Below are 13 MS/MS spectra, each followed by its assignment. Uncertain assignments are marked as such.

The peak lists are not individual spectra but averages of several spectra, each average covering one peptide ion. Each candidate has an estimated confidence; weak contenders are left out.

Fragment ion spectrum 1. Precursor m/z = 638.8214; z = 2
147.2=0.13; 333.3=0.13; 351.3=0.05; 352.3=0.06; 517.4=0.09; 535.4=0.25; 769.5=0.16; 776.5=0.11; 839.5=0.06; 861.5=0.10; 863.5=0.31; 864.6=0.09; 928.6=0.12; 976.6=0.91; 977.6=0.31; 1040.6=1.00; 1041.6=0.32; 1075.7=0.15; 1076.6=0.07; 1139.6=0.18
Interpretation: HVISASM(ox)FPSGK (very likely)
Modifications: oxidation on M7
Elemental formula: C56H89N15O17S
Monoisotopic mass: 1275.6282 Da
Cleavages seen: 5 of 11
Marked peaks: 147.2 is y(1) | 535.4 is y(5) | 769.5 is y(7) | 1040.6 is y(10) | 1139.6 is y(11) | 517.4 is y(5)-18 | 861.5 is a(8) | 1041.6 is y(10) M+1

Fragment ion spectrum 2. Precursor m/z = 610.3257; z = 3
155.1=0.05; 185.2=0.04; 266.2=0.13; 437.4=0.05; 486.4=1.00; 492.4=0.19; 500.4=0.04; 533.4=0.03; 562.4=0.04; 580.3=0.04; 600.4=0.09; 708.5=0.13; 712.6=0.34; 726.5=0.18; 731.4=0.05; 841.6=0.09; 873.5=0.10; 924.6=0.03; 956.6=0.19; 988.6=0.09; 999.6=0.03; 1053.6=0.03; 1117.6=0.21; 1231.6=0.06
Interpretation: HQLLSFM(ox)DELIPTIR (near certain)
Modifications: oxidation on M7
Elemental formula: C82H133N21O24S
Monoisotopic mass: 1827.9553 Da
Cleavages seen: 7 of 14
Marked peaks: 486.4 is y(4) | 712.6 is y(6) | 841.6 is y(7) | 956.6 is y(8) | 266.2 is b(2) | 492.4 is b(4) | 726.5 is b(6) | 873.5 is b(7) | 437.4 is b(7)^2+ | 988.6 is b(8) | 1117.6 is b(9) | 562.4 is b(5)-17 | 708.5 is b(6)-18

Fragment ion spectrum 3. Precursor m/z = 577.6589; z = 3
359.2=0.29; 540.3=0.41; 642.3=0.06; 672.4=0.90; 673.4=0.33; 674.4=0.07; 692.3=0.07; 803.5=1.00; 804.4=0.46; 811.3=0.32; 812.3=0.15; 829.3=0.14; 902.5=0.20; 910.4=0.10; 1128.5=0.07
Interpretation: HAALFTSTVMSLLLAR (very likely)
Modifications: none
Elemental formula: C78H131N21O21S
Monoisotopic mass: 1729.9549 Da
Cleavages seen: 5 of 15
Marked peaks: 359.2 is y(3) | 672.4 is y(6) | 803.5 is y(7) | 902.5 is y(8) | 540.3 is b(5) | 829.3 is b(8) | 811.3 is b(8)-18 | 910.4 is b(9)-18 | 1128.5 is b(11)-18 | 673.4 is y(6) M+1 | 804.4 is y(7) M+1 | 812.3 is b(8)-18 M+1

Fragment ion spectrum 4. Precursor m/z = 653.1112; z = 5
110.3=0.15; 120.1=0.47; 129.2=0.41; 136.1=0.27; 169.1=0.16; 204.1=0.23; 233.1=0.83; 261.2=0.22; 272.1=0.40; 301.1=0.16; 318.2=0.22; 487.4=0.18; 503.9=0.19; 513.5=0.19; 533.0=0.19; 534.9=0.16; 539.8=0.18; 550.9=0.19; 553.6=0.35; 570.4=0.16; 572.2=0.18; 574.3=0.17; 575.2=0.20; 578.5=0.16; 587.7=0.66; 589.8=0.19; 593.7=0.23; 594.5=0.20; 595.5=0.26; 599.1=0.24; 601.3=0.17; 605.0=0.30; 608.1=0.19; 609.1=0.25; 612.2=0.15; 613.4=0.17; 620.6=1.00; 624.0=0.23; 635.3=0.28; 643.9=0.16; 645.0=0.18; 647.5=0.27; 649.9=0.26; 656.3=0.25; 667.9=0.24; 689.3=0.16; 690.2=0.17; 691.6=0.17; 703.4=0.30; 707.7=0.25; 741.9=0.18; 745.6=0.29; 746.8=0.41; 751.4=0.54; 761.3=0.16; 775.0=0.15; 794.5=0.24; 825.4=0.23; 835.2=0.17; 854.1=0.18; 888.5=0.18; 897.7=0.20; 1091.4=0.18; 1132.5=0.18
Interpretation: FISSHDSAATDHTGGKPAVAN(deam)GGGHGAANGTVNGK (likely); alternatively FISSHDSAATDHTGGKPAVANGGGHGAAN(deam)GTVNGK (long shot)
The doubt is over which residue is modified.
Marked peaks, assuming the first: 204.1 is y(2) | 318.2 is y(3) | 575.2 is y(6) | 689.3 is y(7) | 888.5 is y(10) | 513.5 is y(11)^2+ | 570.4 is y(13)^2+ | 599.1 is y(14)^2+ | 656.3 is y(15)^2+ | 825.4 is y(19)^2+ | 550.9 is y(19)^3+ | 897.7 is y(30)^3+ | 261.2 is b(2) | 572.2 is b(5) | 1132.5 is b(11) | 635.3 is b(12)^2+ | 746.8 is b(24)^3+ | 129.2 is y(1)-18 | 301.1 is y(3)-17 | 233.1 is a(2) | 110.3 is imm H | 120.1 is imm F

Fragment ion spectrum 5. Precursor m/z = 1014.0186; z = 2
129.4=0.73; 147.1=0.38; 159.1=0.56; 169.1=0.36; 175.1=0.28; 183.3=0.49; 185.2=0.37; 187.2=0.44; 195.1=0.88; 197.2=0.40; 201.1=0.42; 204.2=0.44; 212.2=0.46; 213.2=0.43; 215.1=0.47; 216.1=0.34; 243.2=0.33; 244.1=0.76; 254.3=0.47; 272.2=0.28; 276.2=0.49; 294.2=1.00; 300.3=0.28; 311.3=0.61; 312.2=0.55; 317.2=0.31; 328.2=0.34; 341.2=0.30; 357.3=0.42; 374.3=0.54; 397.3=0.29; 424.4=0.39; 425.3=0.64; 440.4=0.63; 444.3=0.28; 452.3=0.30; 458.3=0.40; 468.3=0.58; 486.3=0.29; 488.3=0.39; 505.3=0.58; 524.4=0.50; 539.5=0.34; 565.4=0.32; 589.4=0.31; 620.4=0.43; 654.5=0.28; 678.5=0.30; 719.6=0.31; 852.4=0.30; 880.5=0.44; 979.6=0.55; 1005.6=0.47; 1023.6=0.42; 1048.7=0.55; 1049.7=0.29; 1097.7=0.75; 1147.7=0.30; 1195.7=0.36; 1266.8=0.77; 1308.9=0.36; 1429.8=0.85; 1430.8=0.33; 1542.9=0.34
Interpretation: HGVMVENLVSEIVDMGLGK (near certain)
Modifications: none
Elemental formula: C87H147N23O28S2
Monoisotopic mass: 2026.0227 Da
Cleavages seen: 14 of 18
Marked peaks: 147.1 is y(1) | 204.2 is y(2) | 317.2 is y(3) | 374.3 is y(4) | 505.3 is y(5) | 620.4 is y(6) | 719.6 is y(7) | 1048.7 is y(10) | 1147.7 is y(11) | 195.1 is b(2) | 294.2 is b(3) | 425.3 is b(4) | 524.4 is b(5) | 880.5 is b(8) | 979.6 is b(9) | 1195.7 is b(11) | 300.3 is y(3)-17 | 276.2 is b(3)-18 | 397.3 is a(4) | 1049.7 is y(10) M+1

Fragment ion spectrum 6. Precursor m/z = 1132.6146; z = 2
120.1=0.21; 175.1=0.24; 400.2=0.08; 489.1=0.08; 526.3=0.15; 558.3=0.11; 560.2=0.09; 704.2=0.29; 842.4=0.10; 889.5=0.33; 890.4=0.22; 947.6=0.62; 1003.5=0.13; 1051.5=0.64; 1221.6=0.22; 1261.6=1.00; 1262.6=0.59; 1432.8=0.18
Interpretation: FILLAM(ox)QGLPLPIHGDGSNVR (very likely)
Modifications: oxidation on M6
Elemental formula: C102H166N28O28S
Monoisotopic mass: 2263.2147 Da
Cleavages seen: 7 of 20
Marked peaks: 175.1 is y(1) | 704.2 is y(7) | 1051.5 is y(10) | 526.3 is y(10)^2+ | 1261.6 is y(12) | 889.5 is y(17)^2+ | 558.3 is b(5) | 890.4 is b(8) | 1003.5 is b(9) | 1262.6 is y(12) M+1

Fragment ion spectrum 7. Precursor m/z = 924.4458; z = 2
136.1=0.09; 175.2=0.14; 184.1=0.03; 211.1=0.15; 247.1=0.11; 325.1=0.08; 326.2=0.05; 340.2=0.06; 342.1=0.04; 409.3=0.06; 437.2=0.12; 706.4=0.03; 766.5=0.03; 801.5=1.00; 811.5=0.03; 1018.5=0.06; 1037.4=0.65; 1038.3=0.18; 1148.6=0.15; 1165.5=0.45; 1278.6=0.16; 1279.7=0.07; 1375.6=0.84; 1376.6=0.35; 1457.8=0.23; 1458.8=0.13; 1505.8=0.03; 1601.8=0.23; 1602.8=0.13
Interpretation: FVPEPLQVSDETMAER (very likely)
Modifications: none
Elemental formula: C80H126N20O28S
Monoisotopic mass: 1846.8771 Da
Cleavages seen: 6 of 15
Marked peaks: 175.2 is y(1) | 1037.4 is y(9) | 1165.5 is y(10) | 1278.6 is y(11) | 1375.6 is y(12) | 1601.8 is y(14) | 801.5 is y(14)^2+ | 247.1 is b(2) | 811.5 is b(7) | 1148.6 is y(10)-17 | 1038.3 is y(9) M+1 | 1279.7 is y(11) M+1 | 1376.6 is y(12) M+1 | 1602.8 is y(14) M+1

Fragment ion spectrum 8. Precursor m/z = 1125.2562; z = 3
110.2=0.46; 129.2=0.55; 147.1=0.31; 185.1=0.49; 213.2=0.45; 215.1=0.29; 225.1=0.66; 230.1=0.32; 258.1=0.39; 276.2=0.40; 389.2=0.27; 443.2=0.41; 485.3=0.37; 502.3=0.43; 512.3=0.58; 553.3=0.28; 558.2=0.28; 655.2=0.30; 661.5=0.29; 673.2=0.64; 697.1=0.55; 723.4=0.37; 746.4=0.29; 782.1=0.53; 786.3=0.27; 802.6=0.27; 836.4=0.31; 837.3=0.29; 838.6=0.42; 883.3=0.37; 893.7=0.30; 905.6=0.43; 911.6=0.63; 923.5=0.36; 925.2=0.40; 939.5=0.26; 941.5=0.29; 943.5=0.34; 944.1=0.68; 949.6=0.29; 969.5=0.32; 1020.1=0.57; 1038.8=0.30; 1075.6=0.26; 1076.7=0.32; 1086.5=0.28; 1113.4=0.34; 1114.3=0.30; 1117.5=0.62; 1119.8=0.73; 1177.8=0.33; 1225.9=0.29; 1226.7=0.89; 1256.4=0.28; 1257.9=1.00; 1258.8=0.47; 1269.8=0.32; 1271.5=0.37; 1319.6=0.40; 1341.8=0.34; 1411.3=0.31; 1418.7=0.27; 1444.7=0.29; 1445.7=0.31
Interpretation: HSTAGVGLISPPPHHDIYSIEDLAQLIHDLK (very likely)
Modifications: none
Elemental formula: C152H237N41O46
Monoisotopic mass: 3372.7466 Da
Cleavages seen: 11 of 30
Marked peaks: 147.1 is y(1) | 512.3 is y(4) | 943.5 is y(16)^2+ | 1177.8 is y(20)^2+ | 1225.9 is y(21)^2+ | 1269.8 is y(22)^2+ | 1411.3 is y(25)^2+ | 941.5 is y(25)^3+ | 225.1 is b(2) | 553.3 is b(6) | 723.4 is b(8) | 836.4 is b(9) | 923.5 is b(10) | 1117.5 is b(12) | 802.6 is b(16)^2+ | 1076.7 is b(30)^3+ | 110.2 is imm H

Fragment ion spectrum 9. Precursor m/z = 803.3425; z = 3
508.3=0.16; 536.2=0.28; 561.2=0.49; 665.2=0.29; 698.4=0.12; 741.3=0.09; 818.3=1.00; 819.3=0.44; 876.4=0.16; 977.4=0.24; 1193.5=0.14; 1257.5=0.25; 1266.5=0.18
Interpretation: IGEVHEGTATM(ox)DWM(ox)EQEQER (likely); alternatively IGEVHEGTATM(ox)DW(ox)MEQEQER (long shot)
The doubt is over which residue is modified.
Marked peaks, assuming the first: 561.2 is y(4) | 818.3 is y(6) | 1266.5 is y(9) | 536.2 is b(5) | 665.2 is b(6) | 1257.5 is b(12) | 698.4 is y(10)-18^2+ | 876.4 is b(9)-18 | 977.4 is b(10)-18 | 819.3 is y(6) M+1

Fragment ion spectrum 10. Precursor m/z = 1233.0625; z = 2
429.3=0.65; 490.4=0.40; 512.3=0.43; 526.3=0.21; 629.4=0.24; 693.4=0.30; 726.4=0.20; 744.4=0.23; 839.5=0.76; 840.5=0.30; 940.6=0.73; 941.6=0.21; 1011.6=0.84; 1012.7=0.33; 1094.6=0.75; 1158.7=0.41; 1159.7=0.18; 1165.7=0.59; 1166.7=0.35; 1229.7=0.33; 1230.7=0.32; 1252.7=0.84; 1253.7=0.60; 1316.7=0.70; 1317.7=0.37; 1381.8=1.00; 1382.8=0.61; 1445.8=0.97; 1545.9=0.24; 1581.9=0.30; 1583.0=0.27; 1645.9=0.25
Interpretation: IYDPDSETVESAM(ox)ATFTTAFPR (very likely)
Modifications: oxidation on M13
Elemental formula: C108H161N25O39S
Monoisotopic mass: 2464.1104 Da
Cleavages seen: 9 of 21
Marked peaks: 490.4 is y(4) | 839.5 is y(7) | 940.6 is y(8) | 1011.6 is y(9) | 1158.7 is y(10) | 1229.7 is y(11) | 1316.7 is y(12) | 1445.8 is y(13) | 1645.9 is y(15) | 840.5 is y(7) M+1 | 941.6 is y(8) M+1 | 1012.7 is y(9) M+1 | 1159.7 is y(10) M+1 | 1230.7 is y(11) M+1 | 1317.7 is y(12) M+1

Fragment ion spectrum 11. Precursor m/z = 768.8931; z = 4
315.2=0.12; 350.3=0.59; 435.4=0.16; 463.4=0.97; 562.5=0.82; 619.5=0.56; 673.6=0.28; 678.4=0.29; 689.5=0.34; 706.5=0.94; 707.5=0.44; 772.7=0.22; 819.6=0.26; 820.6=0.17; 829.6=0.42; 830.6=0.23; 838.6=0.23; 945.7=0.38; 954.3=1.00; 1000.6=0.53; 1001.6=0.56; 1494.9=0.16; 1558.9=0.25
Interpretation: HIVLVGSMGGTNPNHPLNSM(ox)GNGNILVWK (likely); alternatively HIVLVGSM(ox)GGTNPNHPLNSMGNGNILVWK (long shot)
The doubt is over which residue is modified.
Marked peaks, assuming the first: 772.7 is y(6) | 829.6 is y(7) | 1000.6 is y(9) | 1558.9 is y(14) | 954.3 is y(17)^2+ | 350.3 is b(3) | 463.4 is b(4) | 562.5 is b(5) | 619.5 is b(6) | 706.5 is b(7) | 689.5 is b(14)^2+ | 315.2 is y(2)-18 | 819.6 is b(8)-18 | 435.4 is a(4) | 707.5 is b(7) M+1 | 820.6 is b(8)-18 M+1 | 830.6 is y(7) M+1

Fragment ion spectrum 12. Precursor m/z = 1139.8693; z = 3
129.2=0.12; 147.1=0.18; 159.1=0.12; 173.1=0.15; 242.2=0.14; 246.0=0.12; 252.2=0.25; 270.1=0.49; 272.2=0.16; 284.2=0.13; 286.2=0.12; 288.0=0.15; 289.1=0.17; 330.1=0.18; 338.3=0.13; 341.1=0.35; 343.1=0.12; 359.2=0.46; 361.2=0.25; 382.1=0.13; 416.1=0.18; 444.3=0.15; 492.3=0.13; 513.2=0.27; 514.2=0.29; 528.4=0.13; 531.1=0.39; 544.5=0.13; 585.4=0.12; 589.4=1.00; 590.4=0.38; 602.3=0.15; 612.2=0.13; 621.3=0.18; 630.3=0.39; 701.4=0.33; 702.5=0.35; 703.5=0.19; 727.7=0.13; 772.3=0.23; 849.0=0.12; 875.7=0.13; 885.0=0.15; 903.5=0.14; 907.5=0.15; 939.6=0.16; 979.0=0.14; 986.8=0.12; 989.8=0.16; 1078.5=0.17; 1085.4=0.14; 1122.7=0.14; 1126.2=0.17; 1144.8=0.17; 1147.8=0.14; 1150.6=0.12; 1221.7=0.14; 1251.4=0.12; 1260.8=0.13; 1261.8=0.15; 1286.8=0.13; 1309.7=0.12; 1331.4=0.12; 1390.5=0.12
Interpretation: GSTAGDVAAVVDEEAC(cam)MYAMQ(deam)LASSSILPMTLK (very likely)
Modifications: carbamidomethylation on C16 and deamidation on Q21
Elemental formula: C144H237N35O52S4
Monoisotopic mass: 3416.5860 Da
Cleavages seen: 9 of 32
Marked peaks: 147.1 is y(1) | 361.2 is y(3) | 492.3 is y(4) | 589.4 is y(5) | 702.5 is y(6) | 989.8 is y(9) | 1147.8 is y(11) | 1260.8 is y(12) | 246.0 is b(3) | 129.2 is y(1)-18 | 242.2 is y(2)-18 | 590.4 is y(5) M+1 | 703.5 is y(6) M+1

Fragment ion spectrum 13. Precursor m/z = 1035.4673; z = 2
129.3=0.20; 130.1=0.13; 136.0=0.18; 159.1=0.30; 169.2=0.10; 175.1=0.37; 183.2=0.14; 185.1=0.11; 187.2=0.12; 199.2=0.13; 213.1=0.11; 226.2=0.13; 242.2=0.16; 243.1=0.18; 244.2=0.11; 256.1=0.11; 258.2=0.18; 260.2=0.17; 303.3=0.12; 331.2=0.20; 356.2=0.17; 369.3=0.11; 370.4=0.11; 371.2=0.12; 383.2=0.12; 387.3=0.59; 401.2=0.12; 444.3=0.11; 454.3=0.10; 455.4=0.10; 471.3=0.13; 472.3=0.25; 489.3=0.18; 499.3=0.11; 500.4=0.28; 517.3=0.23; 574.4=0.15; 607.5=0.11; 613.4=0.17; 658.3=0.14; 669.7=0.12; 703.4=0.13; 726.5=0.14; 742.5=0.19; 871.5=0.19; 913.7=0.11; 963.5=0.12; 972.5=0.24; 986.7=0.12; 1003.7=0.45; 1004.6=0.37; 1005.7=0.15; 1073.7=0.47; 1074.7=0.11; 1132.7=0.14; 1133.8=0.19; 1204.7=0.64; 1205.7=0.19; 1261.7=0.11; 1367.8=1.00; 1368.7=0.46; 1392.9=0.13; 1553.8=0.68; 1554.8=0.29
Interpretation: GSDAWWYMTTEELLPDR (near certain)
Modifications: none
Elemental formula: C93H132N22O30S
Monoisotopic mass: 2068.9200 Da
Cleavages seen: 14 of 16
Marked peaks: 175.1 is y(1) | 387.3 is y(3) | 500.4 is y(4) | 613.4 is y(5) | 742.5 is y(6) | 871.5 is y(7) | 972.5 is y(8) | 1073.7 is y(9) | 1204.7 is y(10) | 1367.8 is y(11) | 1553.8 is y(12) | 963.5 is y(15)^2+ | 260.2 is b(3) | 331.2 is b(4) | 517.3 is b(5) | 703.4 is b(6) | 369.3 is y(3)-18 | 242.2 is b(3)-18 | 499.3 is b(5)-18 | 303.3 is a(4) | 489.3 is a(5) | 136.0 is imm Y | 159.1 is imm W | 1074.7 is y(9) M+1 | 1205.7 is y(10) M+1 | 1368.7 is y(11) M+1 | 1554.8 is y(12) M+1

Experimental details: organism=Zea mays. Fragmentation mode: HCD. Expect fragment mass errors of up to 0.5 m/z.